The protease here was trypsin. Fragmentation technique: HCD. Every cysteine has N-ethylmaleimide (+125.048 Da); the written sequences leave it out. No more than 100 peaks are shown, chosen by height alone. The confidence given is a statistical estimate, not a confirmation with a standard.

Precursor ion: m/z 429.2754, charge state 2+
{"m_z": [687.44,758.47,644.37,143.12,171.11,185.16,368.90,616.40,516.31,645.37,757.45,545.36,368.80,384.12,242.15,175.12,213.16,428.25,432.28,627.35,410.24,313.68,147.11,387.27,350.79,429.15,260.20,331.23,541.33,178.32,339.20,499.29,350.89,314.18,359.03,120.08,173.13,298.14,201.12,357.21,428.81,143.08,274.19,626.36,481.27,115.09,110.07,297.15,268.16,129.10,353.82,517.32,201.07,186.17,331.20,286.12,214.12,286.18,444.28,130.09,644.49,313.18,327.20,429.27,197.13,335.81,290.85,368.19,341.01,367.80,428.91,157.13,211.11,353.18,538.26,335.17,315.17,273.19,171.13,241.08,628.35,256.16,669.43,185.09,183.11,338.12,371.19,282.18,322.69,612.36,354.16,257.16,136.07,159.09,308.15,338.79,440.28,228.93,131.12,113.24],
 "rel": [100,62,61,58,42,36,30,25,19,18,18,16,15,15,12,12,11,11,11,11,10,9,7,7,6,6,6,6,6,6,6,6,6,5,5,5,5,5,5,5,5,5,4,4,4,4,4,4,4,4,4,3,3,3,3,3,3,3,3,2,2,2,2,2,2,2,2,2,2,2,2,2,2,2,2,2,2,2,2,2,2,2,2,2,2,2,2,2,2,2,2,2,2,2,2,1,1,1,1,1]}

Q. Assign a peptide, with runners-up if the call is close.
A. VAAALTAIK [confident, 99%]

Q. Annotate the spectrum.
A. 687.44 (y7+), 758.47 (y8+), 143.12 (a2+), 171.11 (b2+), 616.40 (y6+), 545.36 (y5+), 242.15 (b3+), 432.28 (y4+), 147.11 (y1+), 260.20 (y2+), 331.23 (y3+), 357.21 (int(AALT)), 143.08 (int(AA)), 115.09 (int(AA-CO)), 268.16 (int(ALT-H2O)), 129.10 (y1-H2O+), 214.12 (int(AAA)), 286.18 (int(ALT)), 130.09 (y1-NH3+), 313.18 (b4+), 327.20 (int(AAAL)), 273.19 (y5++), 256.16 (int(AAL)), 669.43 (y7-H2O+)